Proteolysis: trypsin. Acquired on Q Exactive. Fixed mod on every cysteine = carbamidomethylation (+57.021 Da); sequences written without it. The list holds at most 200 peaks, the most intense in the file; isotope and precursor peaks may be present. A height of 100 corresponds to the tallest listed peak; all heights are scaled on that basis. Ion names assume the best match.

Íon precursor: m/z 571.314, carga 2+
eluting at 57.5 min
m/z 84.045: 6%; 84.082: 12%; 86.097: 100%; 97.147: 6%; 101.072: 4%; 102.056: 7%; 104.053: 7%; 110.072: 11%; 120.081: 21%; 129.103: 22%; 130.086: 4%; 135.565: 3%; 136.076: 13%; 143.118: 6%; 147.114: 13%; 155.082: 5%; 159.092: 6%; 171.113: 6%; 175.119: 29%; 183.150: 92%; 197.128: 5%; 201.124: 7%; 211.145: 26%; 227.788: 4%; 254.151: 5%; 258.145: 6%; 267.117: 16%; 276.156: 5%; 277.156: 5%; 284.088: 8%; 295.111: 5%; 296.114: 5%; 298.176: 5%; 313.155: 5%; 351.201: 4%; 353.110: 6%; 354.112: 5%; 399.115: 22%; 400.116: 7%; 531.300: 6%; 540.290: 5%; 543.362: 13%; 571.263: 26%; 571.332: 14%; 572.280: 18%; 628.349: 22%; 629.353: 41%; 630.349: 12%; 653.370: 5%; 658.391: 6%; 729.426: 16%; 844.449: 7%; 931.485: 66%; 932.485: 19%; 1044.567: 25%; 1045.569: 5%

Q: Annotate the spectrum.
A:
175.119 y1 +R
543.362 y5
658.391 y6 +D
729.426 y7 +A
844.449 y8 +D
931.485 y9 +S
1044.567 y10 +L
211.145 b2 +PL
298.176 b3 +S
183.150 a2
201.124 int LS
86.097 imm L/I
932.485 y9 13C
1045.569 y10 13C

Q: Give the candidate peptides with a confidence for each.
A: PLSDADLAAIR [almost certain, 99%]

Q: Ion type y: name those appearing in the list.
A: y1, y5, y6, y7, y8, y9 and y10.